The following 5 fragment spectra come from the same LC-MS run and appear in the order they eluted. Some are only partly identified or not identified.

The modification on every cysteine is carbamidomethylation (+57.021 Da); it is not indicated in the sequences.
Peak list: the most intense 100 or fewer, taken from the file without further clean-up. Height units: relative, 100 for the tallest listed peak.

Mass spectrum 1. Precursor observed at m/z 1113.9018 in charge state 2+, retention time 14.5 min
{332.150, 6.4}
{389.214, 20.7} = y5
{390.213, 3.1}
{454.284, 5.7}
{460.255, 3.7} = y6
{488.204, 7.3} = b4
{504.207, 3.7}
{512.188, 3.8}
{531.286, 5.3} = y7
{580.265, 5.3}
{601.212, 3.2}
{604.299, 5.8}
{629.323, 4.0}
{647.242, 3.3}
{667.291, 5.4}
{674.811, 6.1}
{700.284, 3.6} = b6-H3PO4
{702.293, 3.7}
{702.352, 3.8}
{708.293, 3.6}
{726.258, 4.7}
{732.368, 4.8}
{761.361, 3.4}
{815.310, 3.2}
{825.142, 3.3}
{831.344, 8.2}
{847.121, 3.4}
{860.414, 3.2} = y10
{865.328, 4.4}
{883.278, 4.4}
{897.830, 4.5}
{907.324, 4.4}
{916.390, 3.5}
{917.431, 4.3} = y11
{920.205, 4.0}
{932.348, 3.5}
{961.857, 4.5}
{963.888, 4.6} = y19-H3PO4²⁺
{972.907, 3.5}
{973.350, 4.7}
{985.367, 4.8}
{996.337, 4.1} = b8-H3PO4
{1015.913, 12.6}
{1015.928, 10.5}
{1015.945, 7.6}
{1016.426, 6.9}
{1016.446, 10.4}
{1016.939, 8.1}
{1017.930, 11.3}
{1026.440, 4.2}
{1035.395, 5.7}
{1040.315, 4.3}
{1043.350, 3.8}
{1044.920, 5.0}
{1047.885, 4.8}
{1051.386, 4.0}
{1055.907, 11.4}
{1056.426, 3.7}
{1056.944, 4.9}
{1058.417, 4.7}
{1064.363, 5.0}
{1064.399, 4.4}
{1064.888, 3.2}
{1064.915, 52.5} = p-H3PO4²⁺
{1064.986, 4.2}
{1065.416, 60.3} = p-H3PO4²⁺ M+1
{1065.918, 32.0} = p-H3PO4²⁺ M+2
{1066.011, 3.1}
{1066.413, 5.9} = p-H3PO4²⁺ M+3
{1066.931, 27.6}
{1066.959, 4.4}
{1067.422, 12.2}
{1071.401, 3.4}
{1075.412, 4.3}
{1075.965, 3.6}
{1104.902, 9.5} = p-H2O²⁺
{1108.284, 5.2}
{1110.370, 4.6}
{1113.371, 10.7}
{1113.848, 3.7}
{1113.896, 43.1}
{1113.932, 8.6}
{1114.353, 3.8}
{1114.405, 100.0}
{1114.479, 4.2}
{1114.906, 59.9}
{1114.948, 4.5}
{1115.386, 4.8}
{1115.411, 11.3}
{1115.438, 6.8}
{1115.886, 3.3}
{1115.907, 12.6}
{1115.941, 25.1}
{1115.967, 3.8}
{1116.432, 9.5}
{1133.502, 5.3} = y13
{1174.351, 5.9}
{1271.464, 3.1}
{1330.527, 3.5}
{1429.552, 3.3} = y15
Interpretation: SDREET[Phospho]ES[Phospho]SEGEEAAAGGGAK
Match confidence: weak, 45%
Next best: S[Phospho]DREETES[Phospho]SEGEEAAAGGGAK - very weak, 30%
Precursor neutral mass: 2225.789 Da

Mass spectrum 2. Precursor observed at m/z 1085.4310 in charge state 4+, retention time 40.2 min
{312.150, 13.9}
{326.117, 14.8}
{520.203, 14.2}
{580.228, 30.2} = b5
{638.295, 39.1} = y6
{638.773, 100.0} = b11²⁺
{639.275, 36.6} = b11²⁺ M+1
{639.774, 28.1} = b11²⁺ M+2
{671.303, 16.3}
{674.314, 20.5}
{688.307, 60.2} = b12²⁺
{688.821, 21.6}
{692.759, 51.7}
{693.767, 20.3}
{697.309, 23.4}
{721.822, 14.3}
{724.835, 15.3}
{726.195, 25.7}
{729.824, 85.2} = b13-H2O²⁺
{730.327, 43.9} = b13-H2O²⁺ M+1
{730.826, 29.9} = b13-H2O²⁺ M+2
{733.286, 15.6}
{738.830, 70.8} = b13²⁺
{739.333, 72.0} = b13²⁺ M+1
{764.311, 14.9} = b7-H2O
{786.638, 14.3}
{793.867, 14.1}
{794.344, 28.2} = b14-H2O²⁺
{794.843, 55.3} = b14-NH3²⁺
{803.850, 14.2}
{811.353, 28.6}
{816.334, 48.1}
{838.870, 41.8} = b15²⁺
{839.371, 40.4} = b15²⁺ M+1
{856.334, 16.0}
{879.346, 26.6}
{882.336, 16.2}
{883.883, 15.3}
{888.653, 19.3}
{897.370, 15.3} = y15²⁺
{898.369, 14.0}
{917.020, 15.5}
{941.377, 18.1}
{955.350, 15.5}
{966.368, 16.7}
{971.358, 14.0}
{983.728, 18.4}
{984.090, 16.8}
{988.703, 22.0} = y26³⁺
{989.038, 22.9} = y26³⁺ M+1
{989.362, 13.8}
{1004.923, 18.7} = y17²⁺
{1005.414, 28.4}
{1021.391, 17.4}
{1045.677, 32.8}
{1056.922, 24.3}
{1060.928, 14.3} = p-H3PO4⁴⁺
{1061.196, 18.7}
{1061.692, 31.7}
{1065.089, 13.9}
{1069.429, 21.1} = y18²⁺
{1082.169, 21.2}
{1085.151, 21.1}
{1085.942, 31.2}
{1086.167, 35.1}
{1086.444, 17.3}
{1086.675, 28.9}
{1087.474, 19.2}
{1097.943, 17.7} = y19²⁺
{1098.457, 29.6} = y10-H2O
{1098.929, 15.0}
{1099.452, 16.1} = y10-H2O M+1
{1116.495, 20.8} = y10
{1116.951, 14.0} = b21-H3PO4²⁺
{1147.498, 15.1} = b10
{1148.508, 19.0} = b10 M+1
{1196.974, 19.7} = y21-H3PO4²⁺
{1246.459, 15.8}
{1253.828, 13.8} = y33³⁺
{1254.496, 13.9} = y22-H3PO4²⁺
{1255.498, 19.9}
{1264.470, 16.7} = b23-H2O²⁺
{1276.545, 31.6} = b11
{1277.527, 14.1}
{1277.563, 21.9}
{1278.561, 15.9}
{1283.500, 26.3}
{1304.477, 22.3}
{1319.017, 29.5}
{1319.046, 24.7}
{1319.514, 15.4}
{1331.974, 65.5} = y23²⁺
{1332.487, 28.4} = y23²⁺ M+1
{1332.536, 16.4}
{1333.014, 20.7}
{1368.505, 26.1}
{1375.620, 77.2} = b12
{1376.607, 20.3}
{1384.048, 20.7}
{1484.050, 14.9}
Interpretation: [Gln->pyro-Glu]-QPQENTTHVEEVTEAGDS[Phospho]EGEQSY[Phospho]FVSTPDEHPGGHDR
Match confidence: weak, 55%
Next best: [Gln->pyro-Glu]-QPQENTTHVEEVTEAGDS[Phospho]EGEQSYFVS[Phospho]TPDEHPGGHDR - very weak, 10%; [Gln->pyro-Glu]-QPQENTTHVEEVTEAGDS[Phospho]EGEQSYFVST[Phospho]PDEHPGGHDR - very weak, 10%
Precursor neutral mass: 4337.695 Da

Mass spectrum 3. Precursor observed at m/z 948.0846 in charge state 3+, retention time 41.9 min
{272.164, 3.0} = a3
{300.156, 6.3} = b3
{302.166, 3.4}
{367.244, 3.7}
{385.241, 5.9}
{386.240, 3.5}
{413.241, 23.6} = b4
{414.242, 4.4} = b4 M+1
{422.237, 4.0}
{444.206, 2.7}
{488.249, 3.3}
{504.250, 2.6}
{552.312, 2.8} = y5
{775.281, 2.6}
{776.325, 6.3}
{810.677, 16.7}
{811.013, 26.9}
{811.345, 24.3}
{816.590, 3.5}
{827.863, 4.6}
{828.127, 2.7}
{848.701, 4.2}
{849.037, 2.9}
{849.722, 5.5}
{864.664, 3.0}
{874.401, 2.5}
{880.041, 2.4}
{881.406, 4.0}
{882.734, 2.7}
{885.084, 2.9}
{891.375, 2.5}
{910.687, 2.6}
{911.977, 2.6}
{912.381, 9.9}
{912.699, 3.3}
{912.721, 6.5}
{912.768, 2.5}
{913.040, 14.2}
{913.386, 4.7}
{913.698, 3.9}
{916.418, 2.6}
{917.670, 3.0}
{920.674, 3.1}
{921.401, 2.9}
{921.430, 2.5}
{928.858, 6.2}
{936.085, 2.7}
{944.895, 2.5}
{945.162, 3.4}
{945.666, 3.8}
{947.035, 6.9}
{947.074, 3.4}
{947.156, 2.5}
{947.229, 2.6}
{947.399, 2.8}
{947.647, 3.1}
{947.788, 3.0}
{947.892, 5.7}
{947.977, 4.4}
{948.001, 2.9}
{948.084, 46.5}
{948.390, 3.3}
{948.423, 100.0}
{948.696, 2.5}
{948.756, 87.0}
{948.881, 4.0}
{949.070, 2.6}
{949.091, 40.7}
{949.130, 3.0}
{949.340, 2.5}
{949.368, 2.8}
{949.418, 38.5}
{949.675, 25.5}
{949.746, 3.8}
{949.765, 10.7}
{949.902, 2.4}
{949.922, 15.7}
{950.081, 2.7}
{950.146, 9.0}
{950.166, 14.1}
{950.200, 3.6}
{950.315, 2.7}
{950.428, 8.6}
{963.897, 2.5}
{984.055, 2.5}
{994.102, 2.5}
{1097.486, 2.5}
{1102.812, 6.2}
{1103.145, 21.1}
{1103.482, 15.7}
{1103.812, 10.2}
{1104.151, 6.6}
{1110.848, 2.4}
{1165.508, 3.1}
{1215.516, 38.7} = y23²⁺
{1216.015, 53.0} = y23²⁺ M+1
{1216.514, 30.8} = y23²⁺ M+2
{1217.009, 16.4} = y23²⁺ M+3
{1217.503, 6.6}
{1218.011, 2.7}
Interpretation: ADLIPY[Phospho]QDSPEGPDHSSASSGVPNPPK
Match confidence: very weak, 15%
Next best: ADLIPYQDSPEGPDHSS[Phospho]ASSGVPNPPK - very weak, 15%; ADLIPYQDSPEGPDHSSAS[Phospho]SGVPNPPK - very weak, 10%; ADLIPYQDSPEGPDHS[Phospho]SASSGVPNPPK - very weak, 5%
Precursor neutral mass: 2841.232 Da

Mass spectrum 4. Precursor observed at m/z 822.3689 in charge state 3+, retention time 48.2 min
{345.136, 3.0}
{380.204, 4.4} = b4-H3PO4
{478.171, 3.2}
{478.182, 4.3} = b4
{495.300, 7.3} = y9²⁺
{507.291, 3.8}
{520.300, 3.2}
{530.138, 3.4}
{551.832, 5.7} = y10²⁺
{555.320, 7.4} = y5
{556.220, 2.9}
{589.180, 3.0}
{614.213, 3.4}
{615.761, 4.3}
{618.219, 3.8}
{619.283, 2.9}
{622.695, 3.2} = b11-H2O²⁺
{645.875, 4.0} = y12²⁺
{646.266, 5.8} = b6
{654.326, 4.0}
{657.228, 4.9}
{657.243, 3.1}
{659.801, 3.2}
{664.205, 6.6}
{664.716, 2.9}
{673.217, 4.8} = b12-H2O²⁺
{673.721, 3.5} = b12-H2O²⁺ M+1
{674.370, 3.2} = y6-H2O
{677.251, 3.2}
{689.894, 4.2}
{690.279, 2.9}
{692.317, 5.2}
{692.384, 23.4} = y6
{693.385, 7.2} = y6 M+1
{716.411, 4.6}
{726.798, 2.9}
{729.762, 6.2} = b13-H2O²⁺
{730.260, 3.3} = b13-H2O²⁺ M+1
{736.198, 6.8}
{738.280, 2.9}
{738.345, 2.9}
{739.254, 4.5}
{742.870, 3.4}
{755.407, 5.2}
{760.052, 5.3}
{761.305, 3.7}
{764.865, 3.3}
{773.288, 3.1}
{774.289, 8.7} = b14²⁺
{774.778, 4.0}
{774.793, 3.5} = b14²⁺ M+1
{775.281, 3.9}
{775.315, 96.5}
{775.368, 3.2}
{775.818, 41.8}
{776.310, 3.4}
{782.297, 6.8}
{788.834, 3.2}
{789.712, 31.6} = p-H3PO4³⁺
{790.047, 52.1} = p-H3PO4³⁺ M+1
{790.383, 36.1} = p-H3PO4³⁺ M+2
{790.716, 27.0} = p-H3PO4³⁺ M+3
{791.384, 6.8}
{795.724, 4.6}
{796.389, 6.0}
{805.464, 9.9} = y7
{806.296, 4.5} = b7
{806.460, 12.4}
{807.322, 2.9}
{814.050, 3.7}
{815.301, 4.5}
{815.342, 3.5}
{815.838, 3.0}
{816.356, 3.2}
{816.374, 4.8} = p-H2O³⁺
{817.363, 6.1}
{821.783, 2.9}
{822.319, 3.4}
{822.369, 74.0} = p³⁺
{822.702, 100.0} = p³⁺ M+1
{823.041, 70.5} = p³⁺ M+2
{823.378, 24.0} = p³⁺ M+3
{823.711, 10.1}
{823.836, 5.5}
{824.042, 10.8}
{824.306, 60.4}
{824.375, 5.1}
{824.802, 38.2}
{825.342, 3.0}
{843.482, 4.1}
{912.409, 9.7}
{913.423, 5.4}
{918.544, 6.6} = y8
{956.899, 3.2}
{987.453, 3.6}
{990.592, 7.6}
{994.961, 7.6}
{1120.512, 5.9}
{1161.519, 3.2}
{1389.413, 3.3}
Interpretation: RGPS[Phospho]PACSDS[Phospho]STLALIHSALHK
Match confidence: weak, 45%
Next best: RGPS[Phospho]PACS[Phospho]DSSTLALIHSALHK - very weak, 35%; RGPS[Phospho]PACSDSS[Phospho]TLALIHSALHK - very weak, 5%
Precursor neutral mass: 2464.085 Da

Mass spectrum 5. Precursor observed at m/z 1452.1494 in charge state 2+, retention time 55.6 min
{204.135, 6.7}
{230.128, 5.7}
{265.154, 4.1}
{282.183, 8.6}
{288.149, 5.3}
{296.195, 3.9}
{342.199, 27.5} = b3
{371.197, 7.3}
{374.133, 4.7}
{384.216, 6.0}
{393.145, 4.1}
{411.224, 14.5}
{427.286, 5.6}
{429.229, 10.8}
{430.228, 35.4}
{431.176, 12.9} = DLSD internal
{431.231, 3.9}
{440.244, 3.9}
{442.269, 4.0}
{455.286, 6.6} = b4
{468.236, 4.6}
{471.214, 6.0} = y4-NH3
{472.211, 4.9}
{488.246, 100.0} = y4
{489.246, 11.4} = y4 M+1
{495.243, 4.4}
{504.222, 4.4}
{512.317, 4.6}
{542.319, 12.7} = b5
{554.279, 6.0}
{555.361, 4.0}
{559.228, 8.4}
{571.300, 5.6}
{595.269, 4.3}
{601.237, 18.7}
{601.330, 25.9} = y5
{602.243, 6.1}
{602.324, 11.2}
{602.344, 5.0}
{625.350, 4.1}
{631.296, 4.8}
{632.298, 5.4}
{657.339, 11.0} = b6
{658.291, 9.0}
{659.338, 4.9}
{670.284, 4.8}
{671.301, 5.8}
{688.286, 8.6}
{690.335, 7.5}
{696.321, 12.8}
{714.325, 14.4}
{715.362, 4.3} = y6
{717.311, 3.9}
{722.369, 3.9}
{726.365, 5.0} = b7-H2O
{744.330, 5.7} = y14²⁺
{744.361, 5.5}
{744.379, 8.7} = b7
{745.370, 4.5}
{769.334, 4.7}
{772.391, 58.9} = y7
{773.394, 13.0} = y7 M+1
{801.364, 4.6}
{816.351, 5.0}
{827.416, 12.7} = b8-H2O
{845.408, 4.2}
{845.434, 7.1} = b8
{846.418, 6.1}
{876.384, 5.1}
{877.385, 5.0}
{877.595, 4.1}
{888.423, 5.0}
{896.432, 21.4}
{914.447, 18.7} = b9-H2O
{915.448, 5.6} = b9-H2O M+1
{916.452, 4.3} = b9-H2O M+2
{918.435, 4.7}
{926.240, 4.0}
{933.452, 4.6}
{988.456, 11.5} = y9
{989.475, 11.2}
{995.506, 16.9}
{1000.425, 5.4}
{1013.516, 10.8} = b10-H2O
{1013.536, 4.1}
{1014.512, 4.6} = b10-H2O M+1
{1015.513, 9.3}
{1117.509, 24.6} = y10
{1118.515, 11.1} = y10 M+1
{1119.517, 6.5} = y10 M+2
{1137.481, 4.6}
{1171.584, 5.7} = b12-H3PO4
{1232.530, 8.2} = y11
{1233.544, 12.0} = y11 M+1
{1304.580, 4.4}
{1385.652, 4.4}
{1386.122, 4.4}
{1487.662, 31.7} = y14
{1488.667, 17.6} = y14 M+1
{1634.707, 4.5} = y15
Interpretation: LLDLSDSTSVAS[Phospho]FPSADETDGNLPESR
Match confidence: moderate, 75%
Next best: LLDLSDSTS[Phospho]VASFPSADETDGNLPESR - very weak, 20%
Precursor neutral mass: 2902.284 Da

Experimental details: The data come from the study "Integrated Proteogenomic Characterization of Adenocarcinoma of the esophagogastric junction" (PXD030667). The sample was taken from Homo sapiens. Proteins were cut into peptides with trypsin. Spectra were acquired on autoflex.